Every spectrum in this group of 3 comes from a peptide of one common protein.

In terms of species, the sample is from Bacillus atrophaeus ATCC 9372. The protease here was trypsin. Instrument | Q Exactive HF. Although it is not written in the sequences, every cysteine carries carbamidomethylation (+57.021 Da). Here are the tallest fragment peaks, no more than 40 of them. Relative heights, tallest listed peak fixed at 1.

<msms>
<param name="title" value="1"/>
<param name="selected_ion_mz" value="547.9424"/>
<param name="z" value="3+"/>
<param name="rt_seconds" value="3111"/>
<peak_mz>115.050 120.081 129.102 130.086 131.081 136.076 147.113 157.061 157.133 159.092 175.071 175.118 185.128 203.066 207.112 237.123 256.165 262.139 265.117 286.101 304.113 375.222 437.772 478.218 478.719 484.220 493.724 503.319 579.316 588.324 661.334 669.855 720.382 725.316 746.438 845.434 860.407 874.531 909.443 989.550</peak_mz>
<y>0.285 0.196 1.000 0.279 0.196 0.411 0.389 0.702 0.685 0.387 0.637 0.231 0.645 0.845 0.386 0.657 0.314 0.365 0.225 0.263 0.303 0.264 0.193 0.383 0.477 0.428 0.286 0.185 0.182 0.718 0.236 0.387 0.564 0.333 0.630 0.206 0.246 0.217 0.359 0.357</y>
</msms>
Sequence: SDTYWDKGSVKLDK (prob. 99%)
Peak assignments: 129.102 = y1-H2O; 130.086 = y1-NH3; 136.076 = imm Y; 147.113 = y1; 159.092 = imm W; 175.071 = a2; 203.066 = b2; 237.123 = int. TY-CO; 262.139 = y2; 265.117 = int. TY; 286.101 = b3-H2O; 304.113 = b3; 375.222 = y3; 437.772 = y8²⁺; 503.319 = y4; 579.316 = y10-H2O²⁺; 588.324 = y10²⁺; 661.334 = y11-NH3²⁺; 669.855 = y11²⁺; 720.382 = y12²⁺; 746.438 = y7; 874.531 = y8; 989.550 = y9

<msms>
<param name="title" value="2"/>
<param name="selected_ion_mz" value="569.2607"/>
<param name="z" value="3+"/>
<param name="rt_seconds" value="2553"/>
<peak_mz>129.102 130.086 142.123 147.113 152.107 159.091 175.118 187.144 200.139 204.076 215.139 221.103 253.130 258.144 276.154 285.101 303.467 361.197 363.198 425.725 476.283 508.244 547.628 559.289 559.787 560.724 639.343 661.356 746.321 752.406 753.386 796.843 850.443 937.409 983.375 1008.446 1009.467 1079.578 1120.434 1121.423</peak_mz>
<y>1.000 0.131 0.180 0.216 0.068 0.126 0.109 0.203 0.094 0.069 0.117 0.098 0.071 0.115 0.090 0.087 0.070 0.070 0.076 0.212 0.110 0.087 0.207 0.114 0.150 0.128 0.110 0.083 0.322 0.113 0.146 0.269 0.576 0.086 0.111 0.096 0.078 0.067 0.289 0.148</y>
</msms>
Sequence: LTGWKHDDNMTMEK (prob. 99%)
Peak assignments: 129.102 = y1-H2O; 130.086 = y1-NH3; 147.113 = y1; 159.091 = imm W; 187.144 = a2; 215.139 = b2; 258.144 = y2-H2O; 276.154 = y2; 508.244 = y4; 560.724 = y9²⁺; 746.321 = y12²⁺; 796.843 = y13²⁺; 983.375 = y8; 1120.434 = y9

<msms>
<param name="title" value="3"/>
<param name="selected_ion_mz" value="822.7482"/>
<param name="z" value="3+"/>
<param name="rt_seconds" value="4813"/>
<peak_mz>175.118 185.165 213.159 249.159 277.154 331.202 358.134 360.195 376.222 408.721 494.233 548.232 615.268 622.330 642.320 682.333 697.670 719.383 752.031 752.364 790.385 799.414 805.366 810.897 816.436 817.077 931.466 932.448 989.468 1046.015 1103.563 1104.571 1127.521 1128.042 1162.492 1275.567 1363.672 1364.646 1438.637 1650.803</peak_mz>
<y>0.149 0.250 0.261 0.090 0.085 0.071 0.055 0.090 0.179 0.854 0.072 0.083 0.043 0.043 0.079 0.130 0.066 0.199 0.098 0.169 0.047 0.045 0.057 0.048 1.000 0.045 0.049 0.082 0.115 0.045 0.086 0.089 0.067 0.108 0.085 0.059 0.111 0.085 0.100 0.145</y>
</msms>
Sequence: VLYLNNEKEPTSFDPPKGFDR (prob. 99%)
Peak assignments: 175.118 = y1; 185.165 = a2; 213.159 = b2; 249.159 = int. LY-CO; 277.154 = int. LY; 358.134 = int. NNE; 360.195 = y6²⁺; 376.222 = b3; 408.721 = y7²⁺; 494.233 = y4; 548.232 = int. PTSFD; 622.330 = y5; 642.320 = int. PPKGFD; 682.333 = y12²⁺; 719.383 = y6; 752.031 = y19³⁺; 752.364 = y19³⁺ isotope; 799.414 = y7-NH3; 810.897 = y14²⁺; 816.436 = y7; 817.077 = p-NH3³⁺; 931.466 = y8; 932.448 = y16²⁺; 989.468 = y17²⁺; 1046.015 = y18²⁺; 1103.563 = b9; 1104.571 = b9 isotope; 1363.672 = y12; 1650.803 = b14

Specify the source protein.
Dipeptide ABC transporter (Dipeptide-binding lipoprotein) (BATR1942_04165, A0ABM5LVM4).

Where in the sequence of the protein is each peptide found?
VLYLNNEKEPTSFDPPKGFDR (43-63), LTGWKHDDNMTMEK (221-234), SDTYWDKGSVKLDK (235-248).

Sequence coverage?
9%, that is 49 of 541 residues.